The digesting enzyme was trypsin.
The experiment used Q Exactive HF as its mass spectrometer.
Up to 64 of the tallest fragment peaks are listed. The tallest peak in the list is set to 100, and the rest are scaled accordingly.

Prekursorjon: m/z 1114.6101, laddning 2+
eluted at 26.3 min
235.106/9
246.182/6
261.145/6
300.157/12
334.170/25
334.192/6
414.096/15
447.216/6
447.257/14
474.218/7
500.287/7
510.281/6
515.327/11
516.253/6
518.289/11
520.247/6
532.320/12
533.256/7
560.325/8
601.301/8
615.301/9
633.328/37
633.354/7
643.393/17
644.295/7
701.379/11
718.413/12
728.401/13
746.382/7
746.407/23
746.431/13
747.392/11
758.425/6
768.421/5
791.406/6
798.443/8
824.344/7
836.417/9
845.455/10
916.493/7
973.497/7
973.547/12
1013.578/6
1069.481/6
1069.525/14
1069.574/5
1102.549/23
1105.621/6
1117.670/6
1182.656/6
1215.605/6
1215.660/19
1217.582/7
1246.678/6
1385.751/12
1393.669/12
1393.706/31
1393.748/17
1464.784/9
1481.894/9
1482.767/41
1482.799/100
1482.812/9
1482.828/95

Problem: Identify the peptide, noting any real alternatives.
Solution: SFVIADIPGLIEGASDGAGLGIR
Reliability: 0.99

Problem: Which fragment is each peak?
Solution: 235.106 b2, 300.157 internal IAD, 334.170 b3, 447.257 b4, 500.287 b5-H2O, 515.327 y5, 518.289 b5, 633.328 b6, 643.393 y7, 718.413 a7, 728.401 b7-H2O, 746.407 b7, 758.425 y8, 798.443 y17++, 845.455 y9, 916.493 y10, 973.497 y11, 1013.578 b10, 1102.549 y12, 1385.751 y15, 1464.784 y16-H2O, 1482.799 y16
Likely also present: FELGLEFPNLPYYIDGDVK, 2+, precursor 1115.07. Ions: 246.182 y2, 533.256 y5, 836.417 b7, 1069.525 y9, 1393.706 y12